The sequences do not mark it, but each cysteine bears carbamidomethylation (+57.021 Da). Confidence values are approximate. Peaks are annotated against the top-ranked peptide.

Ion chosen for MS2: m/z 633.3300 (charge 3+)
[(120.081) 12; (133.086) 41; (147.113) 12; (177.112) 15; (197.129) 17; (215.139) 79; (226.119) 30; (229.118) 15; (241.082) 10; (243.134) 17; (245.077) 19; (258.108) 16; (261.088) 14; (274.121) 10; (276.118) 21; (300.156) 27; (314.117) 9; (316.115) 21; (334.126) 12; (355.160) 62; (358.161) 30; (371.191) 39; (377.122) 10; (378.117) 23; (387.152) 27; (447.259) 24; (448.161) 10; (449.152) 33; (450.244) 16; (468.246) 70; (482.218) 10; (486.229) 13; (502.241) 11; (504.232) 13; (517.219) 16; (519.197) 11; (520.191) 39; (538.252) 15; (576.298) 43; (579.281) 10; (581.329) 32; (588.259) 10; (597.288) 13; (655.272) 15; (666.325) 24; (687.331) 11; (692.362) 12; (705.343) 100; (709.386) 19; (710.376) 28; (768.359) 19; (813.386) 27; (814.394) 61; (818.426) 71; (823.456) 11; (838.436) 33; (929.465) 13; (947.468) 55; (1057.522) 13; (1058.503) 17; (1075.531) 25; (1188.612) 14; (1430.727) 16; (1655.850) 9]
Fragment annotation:
147.11: y1 +K
447.26: y4 +SNV
576.30: y5 +E
705.34: y6 +E
818.43: y7 +L
947.47: y8 +E
1075.53: y9 +Q
1188.61: y10 +L
1430.73: y12 +EL
1655.85: y14 +PQ
243.13: b2 +EI
468.25: b4 +PQ
597.29: b5 +E
710.38: b6 +L
823.46: b7 +L
687.33: y6-H2O
929.47: y8-H2O
1057.52: y9-H2O
1058.50: y9-NH3
579.28: b5-H2O
692.36: b6-H2O
215.14: a2
226.12: int. PQ
258.11: int. QE
355.16: int. PQE
371.19: int. QEL
581.33: int. PQELL
709.39: int. PQELLQ
Putative peptide: EIPQELLQELEESNVK
Probability: 0.99
Modifications: none
Monoisotopic mass: 1896.9680 Da
Precursor mass error: +0.1 ppm
Cleavages seen: 11 of 15
Source protein: Serine/threonine-protein kinase RIO3 (LOC113503675, A0A7E5WN18)
Residues: 51-66
Organism: Trichoplusia ni
Neutral mass: 1896.968 Da

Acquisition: The study's record names Spodoptera frugiperda and Trichoplusia ni. Sample conditions: strain: High Five; material: cells; extract: tryptic peptides, high pH reversed-phase prefractionated; method: MaxQuant Andromeda peak list, HCD FTMS. Proteins were cut into peptides with trypsin. Note that fragments of known charge are reported as if singly charged.